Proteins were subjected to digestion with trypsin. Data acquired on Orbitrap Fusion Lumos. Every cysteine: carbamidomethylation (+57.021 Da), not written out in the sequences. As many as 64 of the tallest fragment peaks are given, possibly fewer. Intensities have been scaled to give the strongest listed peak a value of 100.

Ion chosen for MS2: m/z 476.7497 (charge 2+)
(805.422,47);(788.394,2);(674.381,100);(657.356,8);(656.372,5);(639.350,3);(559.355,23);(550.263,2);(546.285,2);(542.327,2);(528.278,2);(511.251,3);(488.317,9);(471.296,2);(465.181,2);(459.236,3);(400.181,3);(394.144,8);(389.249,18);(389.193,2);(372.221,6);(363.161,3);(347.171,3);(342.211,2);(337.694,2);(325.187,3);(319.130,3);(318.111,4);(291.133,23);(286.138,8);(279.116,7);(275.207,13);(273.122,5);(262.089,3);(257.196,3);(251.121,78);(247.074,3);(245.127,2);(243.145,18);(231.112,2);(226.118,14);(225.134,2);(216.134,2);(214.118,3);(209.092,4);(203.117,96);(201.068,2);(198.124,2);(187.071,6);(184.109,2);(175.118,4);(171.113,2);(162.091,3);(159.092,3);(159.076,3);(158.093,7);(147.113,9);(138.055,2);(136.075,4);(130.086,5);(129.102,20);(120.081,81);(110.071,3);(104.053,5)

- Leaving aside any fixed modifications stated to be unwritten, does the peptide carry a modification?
  Negative.

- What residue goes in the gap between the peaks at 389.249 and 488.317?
  A gap of 99.068 fits valine (V), residue mass 99.068.

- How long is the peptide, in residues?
  Peptide length = 8 residues.

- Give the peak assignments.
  {"147.113": "y1 +K", "275.207": "y2 +K", "389.249": "y3 +N", "488.317": "y4 +V", "559.355": "y5 +A", "674.381": "y6 +D", "337.694": "y6++", "805.422": "y7 +M", "279.116": "b2 +FM", "394.144": "b3 +D", "465.181": "b4 +A", "129.102": "y1-H2O", "130.086": "y1-NH3", "257.196": "y2-H2O", "372.221": "y3-NH3", "471.296": "y4-NH3", "542.327": "y5-NH3", "656.372": "y6-H2O", "657.356": "y6-NH3", "788.394": "y7-NH3", "251.121": "a2", "159.076": "int DA-CO", "171.113": "int AV", "187.071": "int DA", "214.118": "int VN", "243.145": "int NK", "247.074": "int MD", "286.138": "int DAV", "318.111": "int MDA", "342.211": "int VNK", "400.181": "int DAVN", "104.053": "imm M", "120.081": "imm F"}

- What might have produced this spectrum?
  FMDAVNKK (confidence 99%)

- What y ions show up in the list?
  y1, y2, y3, y4, y5, y6 and y7.

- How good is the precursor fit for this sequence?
  Theoretical m/z = 476.7497, thus error = +0.1 ppm.

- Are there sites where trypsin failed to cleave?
  The peptide has 1, after K7.

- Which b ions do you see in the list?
  b2, b3 and b4.